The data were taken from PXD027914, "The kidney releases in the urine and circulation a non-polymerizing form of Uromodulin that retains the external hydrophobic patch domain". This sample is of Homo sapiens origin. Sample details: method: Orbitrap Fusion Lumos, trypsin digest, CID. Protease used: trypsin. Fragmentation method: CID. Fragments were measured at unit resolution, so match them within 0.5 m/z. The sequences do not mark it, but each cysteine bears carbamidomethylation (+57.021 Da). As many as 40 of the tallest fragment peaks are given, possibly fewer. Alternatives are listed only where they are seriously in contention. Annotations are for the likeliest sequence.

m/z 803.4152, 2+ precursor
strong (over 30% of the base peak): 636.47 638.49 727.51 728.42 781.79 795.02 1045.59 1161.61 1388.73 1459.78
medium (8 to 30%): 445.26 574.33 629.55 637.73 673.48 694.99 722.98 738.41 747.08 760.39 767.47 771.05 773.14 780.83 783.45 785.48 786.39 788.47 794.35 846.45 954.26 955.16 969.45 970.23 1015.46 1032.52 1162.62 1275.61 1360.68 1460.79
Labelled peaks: 445.26: y(4); 574.33: y(5); 760.39: y(7); 1045.59: y(9); 747.08: y(13) 2+; 846.45: b(7); 1032.52: b(9); 1161.61: b(10); 1275.61: b(11); 1388.73: b(12); 694.99: b(12) 2+; 1459.78: b(13); 1015.46: b(9)-NH3; 1360.68: a(12); 673.48: y(6) or y(12) 2+; 794.35: p-H2O 2+; 1162.62: b(10) 13C; 1460.79: b(13) 13C
Assignment: IFANDRESVENLAK (confident, 99%)
Formula: C69H112N20O24
Error: +0.0 ppm
Explained intensity: 43%
Bond coverage: 8 of 13
Organism: Homo sapiens
Neutral mass: 1604.816 Da
Termini: one end was not made by the enzyme
Order not shown by the fragments: F2-D5, R6-E7, S8-V9